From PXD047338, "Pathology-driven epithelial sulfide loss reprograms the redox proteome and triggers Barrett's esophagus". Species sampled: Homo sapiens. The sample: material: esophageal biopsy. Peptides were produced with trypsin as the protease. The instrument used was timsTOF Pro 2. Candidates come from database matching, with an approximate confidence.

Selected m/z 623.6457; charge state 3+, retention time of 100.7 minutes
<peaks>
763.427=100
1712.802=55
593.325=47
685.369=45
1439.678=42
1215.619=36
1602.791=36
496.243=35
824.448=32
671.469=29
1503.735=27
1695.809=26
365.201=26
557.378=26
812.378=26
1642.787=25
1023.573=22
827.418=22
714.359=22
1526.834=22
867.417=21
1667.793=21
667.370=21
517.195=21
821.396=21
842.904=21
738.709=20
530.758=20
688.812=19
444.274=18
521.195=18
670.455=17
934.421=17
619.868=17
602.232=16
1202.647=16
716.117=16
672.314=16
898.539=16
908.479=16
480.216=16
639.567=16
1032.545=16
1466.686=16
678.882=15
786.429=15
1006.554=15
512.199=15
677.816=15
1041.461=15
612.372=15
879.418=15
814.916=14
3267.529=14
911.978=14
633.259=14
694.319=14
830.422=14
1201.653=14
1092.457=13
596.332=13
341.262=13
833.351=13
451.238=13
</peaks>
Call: LAALNPESNTAGLDIFAK with an aluminium ion in place of three protons (+23.958 Da); the site is not settled (40%)
Fragment annotation: y5 593.325 | y7 763.427 | y16^2 842.904 | b9 934.421 | y10-NH3 1032.545 | y16-NH3 1667.793